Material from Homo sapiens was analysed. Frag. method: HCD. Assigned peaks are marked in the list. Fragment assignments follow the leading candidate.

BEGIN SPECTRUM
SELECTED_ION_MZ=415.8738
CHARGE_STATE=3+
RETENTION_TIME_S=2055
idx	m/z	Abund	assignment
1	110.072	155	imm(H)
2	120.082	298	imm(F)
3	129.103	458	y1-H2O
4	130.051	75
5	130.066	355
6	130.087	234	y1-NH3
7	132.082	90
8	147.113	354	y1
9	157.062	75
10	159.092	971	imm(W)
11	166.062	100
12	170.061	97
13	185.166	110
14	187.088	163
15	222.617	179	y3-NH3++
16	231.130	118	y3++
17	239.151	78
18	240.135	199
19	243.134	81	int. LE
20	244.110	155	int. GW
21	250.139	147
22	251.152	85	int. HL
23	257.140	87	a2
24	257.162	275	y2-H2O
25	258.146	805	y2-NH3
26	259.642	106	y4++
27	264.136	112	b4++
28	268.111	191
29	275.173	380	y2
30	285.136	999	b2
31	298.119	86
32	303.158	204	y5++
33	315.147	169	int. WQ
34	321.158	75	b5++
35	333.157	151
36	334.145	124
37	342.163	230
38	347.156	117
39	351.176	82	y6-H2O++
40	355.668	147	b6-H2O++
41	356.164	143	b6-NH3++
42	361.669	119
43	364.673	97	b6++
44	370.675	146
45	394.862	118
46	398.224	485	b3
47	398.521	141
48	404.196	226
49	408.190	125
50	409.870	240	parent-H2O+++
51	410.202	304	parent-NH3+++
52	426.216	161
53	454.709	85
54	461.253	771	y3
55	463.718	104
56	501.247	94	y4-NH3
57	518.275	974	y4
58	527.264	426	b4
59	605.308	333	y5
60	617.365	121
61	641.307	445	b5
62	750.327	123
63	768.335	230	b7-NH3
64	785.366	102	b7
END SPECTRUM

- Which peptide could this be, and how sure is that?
  FHLENSGWQK (near certain, 99%)

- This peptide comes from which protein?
  Plastin-3 (PLS3, P13797), residues 279 to 288.

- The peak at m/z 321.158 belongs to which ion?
  m/z: 321.158 | Ion: b5++ | Description: the first 5 residues (FHLEN), charge 2+

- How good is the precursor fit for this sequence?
  Since the calculated m/z is 415.8719, the error works out to +4.6 ppm.

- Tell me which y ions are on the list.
  y1, y2, y3, y4 and y5.